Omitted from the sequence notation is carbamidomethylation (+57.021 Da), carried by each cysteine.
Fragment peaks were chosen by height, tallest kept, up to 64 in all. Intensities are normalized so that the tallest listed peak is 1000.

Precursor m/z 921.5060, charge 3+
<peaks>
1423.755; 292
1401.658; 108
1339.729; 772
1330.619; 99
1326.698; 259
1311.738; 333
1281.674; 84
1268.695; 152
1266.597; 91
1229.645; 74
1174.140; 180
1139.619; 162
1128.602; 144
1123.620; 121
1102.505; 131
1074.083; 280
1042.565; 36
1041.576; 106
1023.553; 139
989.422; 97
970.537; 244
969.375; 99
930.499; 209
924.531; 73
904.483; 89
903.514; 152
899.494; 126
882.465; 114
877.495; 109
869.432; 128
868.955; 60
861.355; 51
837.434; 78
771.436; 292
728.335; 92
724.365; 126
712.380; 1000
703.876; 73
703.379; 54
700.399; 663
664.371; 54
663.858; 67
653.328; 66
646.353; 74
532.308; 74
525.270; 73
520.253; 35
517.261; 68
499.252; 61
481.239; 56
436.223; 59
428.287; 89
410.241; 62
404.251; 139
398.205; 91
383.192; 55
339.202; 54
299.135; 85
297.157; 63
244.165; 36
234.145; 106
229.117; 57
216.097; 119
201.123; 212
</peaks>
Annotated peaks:
y2 +SK 234.145
y4 +GL 404.251
y5 +Q 532.308
y7 +PA 700.399
y8 +A 771.436
y9 +Q 899.494
y10 +A 970.537
y11 +A 1041.576
y12 +S 1128.602
y13 +T 1229.645
y14 +P 1326.698
y14^2+ 663.858
y15 +P 1423.755
y15^2+ 712.380
y21^2+ 1023.553
y22^2+ +T 1074.083
y23^2+ +V 1123.620
y24^2+ +T 1174.140
y26^2+ +SQ 1281.674
b2 +SI 201.123
b5 +SQT 517.261
b9 930.499
b12 +PLQ 1268.695
b13 +A 1339.729
y9-NH3 882.465
y15-H2O^2+ 703.379
b4-H2O 398.205
b5-H2O 499.252
a13 1311.738
SQ internal 216.097
QAP internal 297.157
PLQ internal 339.202
PPTS internal 383.192
PLQA internal 410.241
PPTSAA internal 525.270
y15-H2O^2+ 13C 703.876
Interpretation: SISQTVTGRPLQAPPTSAAQAPAQGLSK (prob. 90%)
PTMs: none | Precursor error: +8.7 ppm | Matched intensity: 74% | From protein: Protein piccolo (Pclo, Q9QYX7) | Protein's organism: Mus musculus
Looks chimeric with: AIEQADLLQEEDESPR, charge 2, m/z 921.94; its peaks: y7 861.355, y8 989.422, y9 1102.505, y11 1330.619

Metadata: Sample: Mus musculus. Experimental condition: genotype: wild type. The proteins were cleaved with trypsin. The spectra come from Q Exactive Plus, and fragmentation was by HCD.